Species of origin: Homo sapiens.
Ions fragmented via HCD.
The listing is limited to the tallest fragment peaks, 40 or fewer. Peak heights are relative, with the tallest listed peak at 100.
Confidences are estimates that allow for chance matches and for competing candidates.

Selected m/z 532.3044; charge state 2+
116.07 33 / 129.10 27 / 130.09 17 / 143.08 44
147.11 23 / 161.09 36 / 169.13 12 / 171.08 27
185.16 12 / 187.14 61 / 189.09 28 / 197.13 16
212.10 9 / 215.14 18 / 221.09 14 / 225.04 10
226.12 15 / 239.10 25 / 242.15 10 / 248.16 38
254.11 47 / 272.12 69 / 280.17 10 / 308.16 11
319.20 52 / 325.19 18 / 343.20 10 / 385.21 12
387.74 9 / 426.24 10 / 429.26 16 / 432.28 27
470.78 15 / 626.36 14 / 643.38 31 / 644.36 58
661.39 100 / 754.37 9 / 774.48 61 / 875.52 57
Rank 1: STTLQTIATK, probability 0.99
PTMs: none; Precursor mass error: +2.0 ppm; Bond coverage: 7 of 9; Protein: C-type lectin domain family 12 member A (CLEC12A, Q5QGZ9); Location: 107-116; Taxon: Homo sapiens; Neutral mass: 1062.594 Da
Peaks accounted for:
129.10,y1-H2O
130.09,y1-NH3
147.11,y1
161.09,a2
171.08,b2-H2O
187.14,TL-CO internal
189.09,b2
197.13,TL-H2O internal
215.14,TL internal
242.15,LQ internal
248.16,y2
272.12,b3-H2O
319.20,y3
325.19,TLQ-H2O internal
343.20,TLQ internal
385.21,b4-H2O
387.74,y7++
429.26,y8-H2O++
432.28,y4
643.38,y6-H2O
644.36,y6-NH3
661.39,y6
774.48,y7
875.52,y8